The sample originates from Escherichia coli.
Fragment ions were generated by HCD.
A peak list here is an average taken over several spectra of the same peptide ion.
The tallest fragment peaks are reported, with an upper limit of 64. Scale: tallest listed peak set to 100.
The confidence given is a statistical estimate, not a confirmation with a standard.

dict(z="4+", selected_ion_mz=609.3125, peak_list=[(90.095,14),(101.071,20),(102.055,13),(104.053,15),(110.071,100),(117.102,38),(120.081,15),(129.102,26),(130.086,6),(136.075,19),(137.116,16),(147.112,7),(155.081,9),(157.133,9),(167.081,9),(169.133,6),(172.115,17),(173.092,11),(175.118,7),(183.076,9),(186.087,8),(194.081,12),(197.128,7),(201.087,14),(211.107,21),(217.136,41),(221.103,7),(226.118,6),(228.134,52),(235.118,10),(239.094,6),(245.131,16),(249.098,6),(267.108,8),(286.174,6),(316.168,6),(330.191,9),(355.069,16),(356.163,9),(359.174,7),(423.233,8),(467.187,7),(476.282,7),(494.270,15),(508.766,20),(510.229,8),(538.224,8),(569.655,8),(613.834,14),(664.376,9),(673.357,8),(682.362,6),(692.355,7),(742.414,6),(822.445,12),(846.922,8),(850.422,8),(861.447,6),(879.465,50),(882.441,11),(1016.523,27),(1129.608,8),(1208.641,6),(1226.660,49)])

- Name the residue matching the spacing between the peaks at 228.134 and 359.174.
  With a residue mass of 131.040, methionine (M) matches the gap of 131.040.

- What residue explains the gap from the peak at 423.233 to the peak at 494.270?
  Difference 71.037, in line with alanine (A) (residue mass 71.037).

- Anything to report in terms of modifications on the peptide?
  Yes, namely a heavy SILAC label on R23.

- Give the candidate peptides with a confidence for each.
  VQMLAQAAEEHPLHGGTGIAHTR(+10)
Conf.: 0.99
Next best: nothing close

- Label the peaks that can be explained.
  m/z 101.071: immonium Q
m/z 102.055: immonium E
m/z 104.053: immonium M
m/z 110.071: immonium H
m/z 173.092: int. AE-CO
m/z 183.076: int. AE-H2O
m/z 201.087: int. AE
m/z 211.107: b2-NH3
m/z 217.136: int. ML-CO
m/z 228.134: b2
m/z 235.118: int. HP
m/z 245.131: int. ML
m/z 249.098: int. EH-H2O
m/z 267.108: int. EH
m/z 286.174: y2
m/z 316.168: int. MLA
m/z 359.174: b3
m/z 423.233: y3
m/z 467.187: int. AEEH
m/z 494.270: y4
m/z 508.766: y10^2+
m/z 613.834: y12^2+
m/z 664.376: y6
m/z 673.357: y13-H2O^2+
m/z 682.362: y13^2+
m/z 822.445: y8
m/z 846.922: y16^2+
m/z 861.447: y9-H2O
m/z 879.465: y9
m/z 882.441: y17^2+
m/z 1016.523: y10
m/z 1129.608: y11
m/z 1208.641: y12-H2O
m/z 1226.660: y12

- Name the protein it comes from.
  Glutamine--fructose-6-phosphate aminotransferase [isomerizing] (glmS, P17169), residues 52 to 74.

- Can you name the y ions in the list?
  y2, y3, y4, y6, y8, y9, y10, y11, y12, y13, y16 and y17.

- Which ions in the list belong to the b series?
  b2 and b3.

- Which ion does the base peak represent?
  For m/z 110.071, the assignment is immonium H: the immonium ion of histidine.